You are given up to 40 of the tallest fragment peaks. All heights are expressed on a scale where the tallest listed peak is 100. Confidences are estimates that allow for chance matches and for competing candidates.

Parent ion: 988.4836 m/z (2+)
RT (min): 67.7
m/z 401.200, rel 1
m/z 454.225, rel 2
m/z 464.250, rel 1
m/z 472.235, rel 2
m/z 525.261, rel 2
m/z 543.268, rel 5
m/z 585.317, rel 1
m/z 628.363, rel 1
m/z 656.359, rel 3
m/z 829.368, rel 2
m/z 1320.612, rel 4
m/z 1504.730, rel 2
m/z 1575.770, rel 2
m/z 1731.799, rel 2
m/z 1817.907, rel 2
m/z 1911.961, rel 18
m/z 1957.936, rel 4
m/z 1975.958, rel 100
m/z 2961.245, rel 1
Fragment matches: 464.250 y4; 1320.612 y12; 1504.730 y14 +AI; 1575.770 y15 +A; 1817.907 y17 +LE; 401.200 b4; 472.235 b5 +A; 543.268 b6 +A; 656.359 b7 +I; 454.225 b5-H2O; 525.261 b6-H2O; 628.363 a7; 1975.958 precursor
Top hit: ASLEAAIADAEQRGEM[+15.9949]AVK
Reliability: 90%
Molecular formula: C81H138N24O31S
Explained intensity: 82%
Measured neutral mass: 1974.953 Da

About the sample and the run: The sample originates from Bos taurus. Recorded for this sample: strain: Holstein (donor dams); material: pooled embryos; setting: developed in vivo; time: blastocyst. Proteolysis: trypsin. Instrument | timsTOF Pro.